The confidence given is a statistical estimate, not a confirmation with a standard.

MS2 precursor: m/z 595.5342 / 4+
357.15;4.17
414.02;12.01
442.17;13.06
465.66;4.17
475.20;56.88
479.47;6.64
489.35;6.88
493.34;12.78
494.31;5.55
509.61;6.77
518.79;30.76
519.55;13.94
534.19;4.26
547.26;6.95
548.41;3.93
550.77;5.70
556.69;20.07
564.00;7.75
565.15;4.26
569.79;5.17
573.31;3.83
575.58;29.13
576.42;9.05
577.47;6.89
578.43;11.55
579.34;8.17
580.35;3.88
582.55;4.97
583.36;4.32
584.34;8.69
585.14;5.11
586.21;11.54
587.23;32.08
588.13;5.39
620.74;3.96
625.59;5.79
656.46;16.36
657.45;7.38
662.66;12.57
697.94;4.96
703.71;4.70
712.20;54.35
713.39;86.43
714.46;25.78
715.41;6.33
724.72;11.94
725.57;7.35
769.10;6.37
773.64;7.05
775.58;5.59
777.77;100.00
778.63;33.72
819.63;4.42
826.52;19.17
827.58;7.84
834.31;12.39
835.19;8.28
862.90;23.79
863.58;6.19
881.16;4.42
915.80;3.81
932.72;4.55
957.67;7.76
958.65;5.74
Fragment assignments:
777.77  b14^2
713.39  y7
475.20  b13^3
712.20  b13^2
518.79  b14^3
575.58  b16^3
714.46  y7 M+1
862.90  b16^2
556.69  b15^3
826.52  y8
656.46  y6
442.17  b12^3
493.34  y5
662.66  b12^2
834.31  b15^2
414.02  y8^2
724.72  y20^3
584.34  y11-H2O^2
827.58  y8 M+1
957.67  y9
958.65  y9 M+1
494.31  y5 M+1
Suggested sequence: AHLIANHDGHQEVMLGYSDSGK
Assignment confidence: 0.99
Mods: none
Elemental formula: C101H155N31O34S
Calculated mass: 2378.1073 Da
Precursor mass error: +0.1 ppm
Intensity explained: 65%
Backbone bonds with an ion: 7 of 21
Precursor neutral mass: 2378.108 Da
Order not shown by the fragments: A1-H2, L3-E12, S18-K22

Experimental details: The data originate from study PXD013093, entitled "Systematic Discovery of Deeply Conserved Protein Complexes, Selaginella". Species of origin: Selaginella moellendorffii. The sample: run type: fraction series; material: green tissue; extract: native protein extract, size exclusion chromatography; fraction: SEC fraction 04. The protease here was trypsin. Instrument | Orbitrap Fusion Lumos. Low-resolution MS/MS; allow 0.5 m/z on fragment masses.